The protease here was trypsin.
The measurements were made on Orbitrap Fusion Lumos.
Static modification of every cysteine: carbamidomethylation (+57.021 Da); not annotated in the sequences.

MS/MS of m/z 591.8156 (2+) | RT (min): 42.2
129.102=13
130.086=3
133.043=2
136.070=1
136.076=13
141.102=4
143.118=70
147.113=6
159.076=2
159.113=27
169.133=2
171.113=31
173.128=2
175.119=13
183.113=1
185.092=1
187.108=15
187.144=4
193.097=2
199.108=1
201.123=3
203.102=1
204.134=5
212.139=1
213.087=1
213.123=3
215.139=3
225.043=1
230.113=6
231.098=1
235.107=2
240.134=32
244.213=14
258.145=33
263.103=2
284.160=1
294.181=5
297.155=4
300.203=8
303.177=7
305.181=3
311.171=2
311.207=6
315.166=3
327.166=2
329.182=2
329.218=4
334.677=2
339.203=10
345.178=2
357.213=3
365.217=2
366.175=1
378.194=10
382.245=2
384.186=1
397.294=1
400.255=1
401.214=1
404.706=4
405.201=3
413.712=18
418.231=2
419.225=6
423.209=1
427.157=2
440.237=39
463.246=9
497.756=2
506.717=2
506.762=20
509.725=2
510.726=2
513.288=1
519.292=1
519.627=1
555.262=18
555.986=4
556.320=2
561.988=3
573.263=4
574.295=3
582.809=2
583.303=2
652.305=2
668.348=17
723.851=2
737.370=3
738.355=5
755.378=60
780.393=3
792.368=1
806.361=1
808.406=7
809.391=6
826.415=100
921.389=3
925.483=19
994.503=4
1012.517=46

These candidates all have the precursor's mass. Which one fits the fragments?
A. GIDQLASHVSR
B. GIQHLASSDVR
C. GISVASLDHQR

GISVASLDHQR, option C.

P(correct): 0.99
Marked peaks: 143.118 (a2), 159.076 (int. AS), 159.113 (int. SV-CO), 171.113 (b2), 173.128 (int. IS-CO), 175.119 (y1), 183.113 (int. IS-H2O), 187.108 (int. SV), 201.123 (int. IS), 240.134 (b3-H2O), 258.145 (b3), 303.177 (y2), 329.218 (a4), 334.677 (y5^2+), 339.203 (b4-H2O), 345.178 (int. SVAS), 357.213 (b4), 366.175 (int. LDH), 378.194 (y6^2+), 404.706 (y7-H2O^2+), 405.201 (y7-NH3^2+), 413.712 (y7^2+), 423.209 (y3-NH3), 440.237 (y3), 463.246 (y8^2+), 497.756 (y9-H2O^2+), 506.762 (y9^2+), 555.262 (y4), 582.809 (prec-H2O^2+), 583.303 (prec-NH3^2+), 668.348 (y5), 737.370 (y6-H2O), 738.355 (y6-NH3), 755.378 (y6), 808.406 (y7-H2O), 809.391 (y7-NH3), 826.415 (y7), 925.483 (y8), 994.503 (y9-H2O), 1012.517 (y9)